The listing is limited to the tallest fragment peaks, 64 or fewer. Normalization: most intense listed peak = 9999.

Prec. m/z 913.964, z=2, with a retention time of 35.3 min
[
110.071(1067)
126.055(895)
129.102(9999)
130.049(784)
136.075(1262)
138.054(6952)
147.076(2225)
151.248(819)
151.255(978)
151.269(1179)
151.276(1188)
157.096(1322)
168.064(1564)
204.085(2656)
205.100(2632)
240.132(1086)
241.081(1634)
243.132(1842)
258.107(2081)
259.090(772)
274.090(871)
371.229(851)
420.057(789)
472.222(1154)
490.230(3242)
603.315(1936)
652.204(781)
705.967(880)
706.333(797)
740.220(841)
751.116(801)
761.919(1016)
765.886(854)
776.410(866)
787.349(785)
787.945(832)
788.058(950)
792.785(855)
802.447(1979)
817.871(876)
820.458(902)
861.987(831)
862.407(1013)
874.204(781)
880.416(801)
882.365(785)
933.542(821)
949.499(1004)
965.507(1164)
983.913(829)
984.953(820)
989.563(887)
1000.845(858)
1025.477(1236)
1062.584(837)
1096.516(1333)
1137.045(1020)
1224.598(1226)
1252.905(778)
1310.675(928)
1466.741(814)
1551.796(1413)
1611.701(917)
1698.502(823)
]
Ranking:
1) TMKELKAYKSELEEQ	0.99
Elemental formula: C79H131N19O28S; Monoisotopic mass: 1825.9132 Da; Explained intensity: 32%; Species: Homo sapiens; Observed mass: 1825.913 Da; Order taken from the database: T1-K3, K9-E13
Annotated peaks: 490.23 (b4), 205.10 (a2), 147.08 (y1), 258.11 (y2-18), 802.45 (b7), 603.32 (b5), 1551.80 (b13), 1096.52 (y9), 136.08 (imm(Y)), 1025.48 (y8), 1224.60 (y10), 965.51 (b8), 472.22 (b4-18), 862.41 (y7), 776.41 (b13^2), 371.23 (int(KEL)), 1466.74 (y12), 130.05 (y1-17), 259.09 (y2-17)

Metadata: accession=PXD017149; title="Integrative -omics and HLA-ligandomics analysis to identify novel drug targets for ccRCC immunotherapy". Taxonomy: Homo sapiens. Experimental condition: material: tumor tissue; clinical group: clear cell renal cell carcinoma; extract: HLA class II peptides (Tü39 and L243 immunoprecipitation). A protease was not used on the sample before the peptides were measured. Fragmentation: HCD; instrument: LTQ Orbitrap.